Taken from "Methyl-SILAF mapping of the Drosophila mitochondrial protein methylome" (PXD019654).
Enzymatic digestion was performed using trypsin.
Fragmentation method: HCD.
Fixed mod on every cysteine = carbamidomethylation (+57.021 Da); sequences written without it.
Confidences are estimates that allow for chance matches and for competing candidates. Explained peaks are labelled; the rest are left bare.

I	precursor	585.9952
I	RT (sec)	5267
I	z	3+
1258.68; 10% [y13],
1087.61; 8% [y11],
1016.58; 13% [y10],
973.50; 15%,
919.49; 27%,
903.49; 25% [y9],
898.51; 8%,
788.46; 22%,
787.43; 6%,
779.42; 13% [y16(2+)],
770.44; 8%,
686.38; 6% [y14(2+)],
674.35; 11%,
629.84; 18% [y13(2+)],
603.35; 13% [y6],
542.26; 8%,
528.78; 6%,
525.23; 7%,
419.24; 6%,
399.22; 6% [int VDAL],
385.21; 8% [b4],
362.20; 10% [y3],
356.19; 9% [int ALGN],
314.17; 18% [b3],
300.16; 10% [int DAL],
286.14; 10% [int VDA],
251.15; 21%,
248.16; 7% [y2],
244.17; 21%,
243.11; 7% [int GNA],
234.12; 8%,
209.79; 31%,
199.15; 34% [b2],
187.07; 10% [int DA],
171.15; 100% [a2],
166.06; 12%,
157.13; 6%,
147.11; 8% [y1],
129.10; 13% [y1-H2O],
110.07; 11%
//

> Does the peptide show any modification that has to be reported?
No.

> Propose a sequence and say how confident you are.
1) VVDALGNAIDGKGAINTK (99%)

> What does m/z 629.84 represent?
The ion at m/z 629.84 is y13(2+), corresponding to the last 13 residues (GNAIDGKGAINTK), charge 2+.

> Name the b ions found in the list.
b2, b3 and b4.